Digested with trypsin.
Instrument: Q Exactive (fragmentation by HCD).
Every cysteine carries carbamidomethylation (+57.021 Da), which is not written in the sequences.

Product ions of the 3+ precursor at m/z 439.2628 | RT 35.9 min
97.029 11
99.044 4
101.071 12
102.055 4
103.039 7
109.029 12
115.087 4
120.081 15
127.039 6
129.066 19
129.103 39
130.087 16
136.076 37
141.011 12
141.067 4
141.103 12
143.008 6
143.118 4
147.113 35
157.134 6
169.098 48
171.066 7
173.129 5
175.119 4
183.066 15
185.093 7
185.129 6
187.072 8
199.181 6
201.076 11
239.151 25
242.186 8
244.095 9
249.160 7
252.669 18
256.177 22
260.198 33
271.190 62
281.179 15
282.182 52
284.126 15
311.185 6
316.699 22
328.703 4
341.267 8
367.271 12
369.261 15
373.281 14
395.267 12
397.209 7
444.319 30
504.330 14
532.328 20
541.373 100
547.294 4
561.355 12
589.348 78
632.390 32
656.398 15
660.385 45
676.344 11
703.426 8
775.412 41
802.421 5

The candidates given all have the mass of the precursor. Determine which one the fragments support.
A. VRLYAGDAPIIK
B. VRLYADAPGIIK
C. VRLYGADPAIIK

Final answer: C, VRLYGADPAIIK. How many b and y ions does each candidate match? 12 for A, 6 for B and 14 for C.

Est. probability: 99%
Peak assignments: {"int GA-CO": 101.071, "int GA": 129.066, "y1-H2O": 129.103, "y1-NH3": 130.087, "imm Y": 136.076, "int PA-CO": 141.103, "y1": 147.113, "int AI-CO": 157.134, "int PA": 169.098, "int AI": 185.129, "int AD": 187.072, "b2-NH3": 239.151, "y2-H2O": 242.186, "int GAD": 244.095, "b2": 256.177, "y2": 260.198, "y5²⁺": 271.190, "int PAI": 282.182, "int ADP": 284.126, "y6²⁺": 328.703, "a3": 341.267, "b3": 369.261, "y3": 373.281, "int PAII": 395.267, "int DPAI": 397.209, "y4": 444.319, "a4": 504.330, "b4": 532.328, "y5": 541.373, "a5": 561.355, "b5": 589.348, "a6": 632.390, "y6": 656.398, "b6": 660.385, "b7": 775.412}